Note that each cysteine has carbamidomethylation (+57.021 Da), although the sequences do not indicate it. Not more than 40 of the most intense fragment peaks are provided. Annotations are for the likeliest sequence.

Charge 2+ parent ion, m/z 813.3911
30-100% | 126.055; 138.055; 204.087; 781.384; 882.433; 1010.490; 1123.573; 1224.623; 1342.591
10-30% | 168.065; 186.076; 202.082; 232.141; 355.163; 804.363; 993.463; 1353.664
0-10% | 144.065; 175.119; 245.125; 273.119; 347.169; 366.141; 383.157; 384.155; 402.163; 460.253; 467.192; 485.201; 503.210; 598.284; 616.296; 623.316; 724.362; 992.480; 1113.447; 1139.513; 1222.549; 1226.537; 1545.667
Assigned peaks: y1 at 175.119, b3 at 202.082, y2 at 232.141, a4 at 245.125, b4 at 273.119, y3 at 347.169, b5-18 at 384.155, b5 at 402.163, y4 at 460.253, b6-18 at 485.201, b6 at 503.210, b7-18 at 598.284, b7 at 616.296, y5 at 623.316, y6 at 724.362, y7 at 781.384, y8 at 882.433, y9-18 at 992.480, y9-17 at 993.463, y9 at 1010.490, y10 at 1123.573, y11 at 1224.623, y12 at 1353.664
Likeliest peptide: SGGAETLQTGTYLDGR
Estimated confidence: confident
Mass error: -1.0 ppm
Cleavages seen: 13 of 15
Organism: Toxoplasma gondii
Order not fixed by the main ion series: S1-G3

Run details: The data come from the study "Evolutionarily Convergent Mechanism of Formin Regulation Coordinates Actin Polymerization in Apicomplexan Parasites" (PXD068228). The origin of the sample is Toxoplasma gondii ME49. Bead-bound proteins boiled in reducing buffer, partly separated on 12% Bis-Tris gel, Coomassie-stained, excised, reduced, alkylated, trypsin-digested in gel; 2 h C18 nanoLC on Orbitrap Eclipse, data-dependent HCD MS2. Sample details: strain: ME49; extract: in-gel tryptic digest. The digest was prepared with trypsin. Run on Orbitrap Eclipse.